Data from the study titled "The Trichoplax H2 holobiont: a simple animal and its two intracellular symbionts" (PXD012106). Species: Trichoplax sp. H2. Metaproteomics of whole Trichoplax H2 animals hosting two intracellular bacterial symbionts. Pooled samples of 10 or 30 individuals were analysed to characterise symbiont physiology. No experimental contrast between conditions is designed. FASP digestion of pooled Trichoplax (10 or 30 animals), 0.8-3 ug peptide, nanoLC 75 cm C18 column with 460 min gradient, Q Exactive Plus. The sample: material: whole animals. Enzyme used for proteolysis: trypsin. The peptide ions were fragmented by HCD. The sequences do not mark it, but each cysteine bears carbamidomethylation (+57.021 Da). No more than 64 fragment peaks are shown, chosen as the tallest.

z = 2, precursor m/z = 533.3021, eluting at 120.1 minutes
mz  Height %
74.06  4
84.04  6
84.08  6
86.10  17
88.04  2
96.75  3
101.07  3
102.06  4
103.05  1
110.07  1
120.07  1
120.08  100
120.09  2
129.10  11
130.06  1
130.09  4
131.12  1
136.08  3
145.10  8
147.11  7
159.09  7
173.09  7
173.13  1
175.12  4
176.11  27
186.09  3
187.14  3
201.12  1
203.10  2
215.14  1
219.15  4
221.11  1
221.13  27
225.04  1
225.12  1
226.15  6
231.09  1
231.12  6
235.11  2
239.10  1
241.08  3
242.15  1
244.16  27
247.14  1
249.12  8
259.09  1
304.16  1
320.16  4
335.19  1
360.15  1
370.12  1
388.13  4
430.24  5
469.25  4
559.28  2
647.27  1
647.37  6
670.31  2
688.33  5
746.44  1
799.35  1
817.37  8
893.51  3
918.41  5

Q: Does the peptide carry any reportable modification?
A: No modifications to list.

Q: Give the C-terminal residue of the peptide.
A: K, that is, lysine.

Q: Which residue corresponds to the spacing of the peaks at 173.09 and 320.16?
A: The match is phenylalanine (F): gap 147.07, residue mass 147.07.

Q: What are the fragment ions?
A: 147.11 y1 +K; 335.19 y3 +ST; 647.37 y6 +LAQ; 746.44 y7 +V; 893.51 y8 +F; 173.09 b2 +TA; 320.16 b3 +F; 129.10 y1-H2O; 130.09 y1-NH3; 74.06 a1; 145.10 a2; 219.15 int. FV-CO; 247.14 int. FV; 84.04 Imm-Q-NH3; 84.08 Imm-K-NH3; 86.10 Imm-L/I; 101.07 Imm-Q; 120.08 Imm-F

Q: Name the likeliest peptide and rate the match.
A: TAFVLAQSTK [confident]
Probably co-isolated: FTEEEWPK [z=2] - 244.16 y2; 249.12 b2; 430.24 y3; 559.28 y4; 688.33 y5; 817.37 y6; 918.41 y7